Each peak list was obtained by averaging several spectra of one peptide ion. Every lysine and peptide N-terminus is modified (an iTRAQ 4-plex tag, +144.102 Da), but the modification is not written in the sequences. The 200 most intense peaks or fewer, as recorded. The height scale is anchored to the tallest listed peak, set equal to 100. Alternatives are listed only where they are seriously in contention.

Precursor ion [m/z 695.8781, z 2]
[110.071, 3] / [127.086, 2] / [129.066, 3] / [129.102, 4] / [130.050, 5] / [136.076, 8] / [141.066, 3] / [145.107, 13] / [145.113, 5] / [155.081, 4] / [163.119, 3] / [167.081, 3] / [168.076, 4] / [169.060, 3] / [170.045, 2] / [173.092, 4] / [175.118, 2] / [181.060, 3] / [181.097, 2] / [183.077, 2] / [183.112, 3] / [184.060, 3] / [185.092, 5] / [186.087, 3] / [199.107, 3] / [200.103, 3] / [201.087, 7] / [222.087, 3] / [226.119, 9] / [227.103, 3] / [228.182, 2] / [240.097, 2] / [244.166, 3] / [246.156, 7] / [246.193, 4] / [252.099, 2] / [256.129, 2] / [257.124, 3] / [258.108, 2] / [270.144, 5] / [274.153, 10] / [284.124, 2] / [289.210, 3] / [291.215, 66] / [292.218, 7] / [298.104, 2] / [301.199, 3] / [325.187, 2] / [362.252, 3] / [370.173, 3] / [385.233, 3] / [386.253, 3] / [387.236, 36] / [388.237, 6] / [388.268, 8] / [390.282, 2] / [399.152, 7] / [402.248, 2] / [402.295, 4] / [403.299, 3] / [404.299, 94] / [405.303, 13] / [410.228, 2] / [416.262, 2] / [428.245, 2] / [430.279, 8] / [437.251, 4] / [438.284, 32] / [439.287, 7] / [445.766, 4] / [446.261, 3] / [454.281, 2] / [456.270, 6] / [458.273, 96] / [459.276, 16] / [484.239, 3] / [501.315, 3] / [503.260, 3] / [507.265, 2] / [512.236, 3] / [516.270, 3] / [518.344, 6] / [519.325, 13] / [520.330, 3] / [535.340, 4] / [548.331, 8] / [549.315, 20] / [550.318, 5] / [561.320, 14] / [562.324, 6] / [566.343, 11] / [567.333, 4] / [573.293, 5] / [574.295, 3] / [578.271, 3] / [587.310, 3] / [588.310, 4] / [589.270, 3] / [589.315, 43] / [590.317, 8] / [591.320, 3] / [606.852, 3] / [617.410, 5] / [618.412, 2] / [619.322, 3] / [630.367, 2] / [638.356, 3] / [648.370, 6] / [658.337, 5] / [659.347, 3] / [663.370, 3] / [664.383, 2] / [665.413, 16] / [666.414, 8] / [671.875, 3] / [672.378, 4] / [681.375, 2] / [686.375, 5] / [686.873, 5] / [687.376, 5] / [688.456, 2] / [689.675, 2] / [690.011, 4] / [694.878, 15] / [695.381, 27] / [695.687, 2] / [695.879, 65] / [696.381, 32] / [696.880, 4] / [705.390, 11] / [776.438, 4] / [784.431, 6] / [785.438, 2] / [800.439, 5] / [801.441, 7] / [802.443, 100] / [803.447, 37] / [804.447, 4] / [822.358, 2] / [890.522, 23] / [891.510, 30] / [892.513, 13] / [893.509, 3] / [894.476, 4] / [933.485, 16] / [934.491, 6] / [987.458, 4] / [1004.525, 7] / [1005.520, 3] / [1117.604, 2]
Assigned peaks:
- y1, 291.215
- y2, 404.299
- y3, 519.325
- y4, 648.370
- y5, 705.390
- y6, 802.443
- y7, 933.485
- y8, 1004.525
- y9, 1117.604
- b1, 274.153
- b2, 387.236
- b3, 458.273
- b4, 589.315
- b8, 987.458
- y3-18, 501.315
- y4-18, 630.367
- y6-18, 784.431
- a1, 246.156
- a3, 430.279
- a4, 561.320
- precursor(2+), 695.879
- internal-PG-28, 127.086
- internal-PG, 155.081
- internal-PGE, 284.124
- internal-PGED, 399.152
- internal-PGEDL, 512.236
- intact tag, 145.107
- y1 M+1, 292.218
- b2 M+1, 388.237
- y2 M+1, 405.303
- b3 M+1, 459.276
- y3 M+1, 520.330
- a4 M+1, 562.324
- b4 M+1, 590.317
- b4 M+2, 591.320
- precursor(2+) M+1, 696.381
- precursor(2+) M+2, 696.880
- y6-18 M+1, 785.438
- y6 M+1, 803.447
- y6 M+2, 804.447
- y7 M+1, 934.491
- y8 M+1, 1005.520
Candidate peptides:
  ELAMPGEDLK | 0.99
PTMs: only the fixed ones
Chemical formula: C55[13C]6H103N13[15N]2O19S
Monoisotopic mass: 1389.7417 Da
Share of listed intensity explained: 59%

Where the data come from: The analysed material came from Plasmodium falciparum. Fragmentation was carried out by HCD.